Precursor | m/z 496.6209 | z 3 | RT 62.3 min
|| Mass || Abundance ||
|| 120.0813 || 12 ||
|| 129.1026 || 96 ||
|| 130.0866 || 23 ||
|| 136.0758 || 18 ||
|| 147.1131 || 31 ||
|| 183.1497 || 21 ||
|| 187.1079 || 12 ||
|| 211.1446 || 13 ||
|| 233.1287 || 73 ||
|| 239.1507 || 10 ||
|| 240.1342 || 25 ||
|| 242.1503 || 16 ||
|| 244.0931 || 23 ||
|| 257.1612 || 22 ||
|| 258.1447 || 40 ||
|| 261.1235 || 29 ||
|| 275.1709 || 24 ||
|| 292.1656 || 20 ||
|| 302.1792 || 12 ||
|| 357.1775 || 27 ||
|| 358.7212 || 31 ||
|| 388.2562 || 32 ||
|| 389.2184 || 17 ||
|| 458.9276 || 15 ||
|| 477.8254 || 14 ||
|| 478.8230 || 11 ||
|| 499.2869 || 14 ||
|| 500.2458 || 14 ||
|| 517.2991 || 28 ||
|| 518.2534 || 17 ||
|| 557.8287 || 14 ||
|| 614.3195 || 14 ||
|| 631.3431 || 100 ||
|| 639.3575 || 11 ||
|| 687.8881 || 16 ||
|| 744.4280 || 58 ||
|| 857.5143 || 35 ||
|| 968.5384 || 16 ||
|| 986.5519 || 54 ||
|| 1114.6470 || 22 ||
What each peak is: 129.1026: y1-H2O; 130.0866: y1-NH3; 136.0758: imm(Y); 147.1131: y1; 183.1497: a2; 211.1446: b2; 233.1287: int. PY-CO; 242.1503: int. LQ; 244.0931: int. NE; 257.1612: y2-H2O; 258.1447: y2-NH3; 261.1235: int. PY; 275.1709: y2; 292.1656: int. YK; 357.1775: int. LNE; 388.2562: y3; 389.2184: int. PYK; 458.9276: y11³⁺; 499.2869: y4-H2O; 517.2991: y4; 557.8287: y9²⁺; 614.3195: b5-NH3; 631.3431: b5; 639.3575: y10²⁺; 687.8881: y11²⁺; 744.4280: b6; 857.5143: b7; 968.5384: y8-H2O; 986.5519: y8; 1114.6470: y9
Interpretation: LPYKELLNELQK (prob. 99%)
Formula: C69H114N16O20 | Monoisotopic mass: 1486.8395 Da | From protein: tRNA pseudouridine synthase Pus10 (PUS10, Q3MIT2) | Position in protein: 39-50 | Order not fixed by the main ion series: none

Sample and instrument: Organism(s): Homo sapiens. Protease for the digest: trypsin. The experiment used HCD for fragmentation.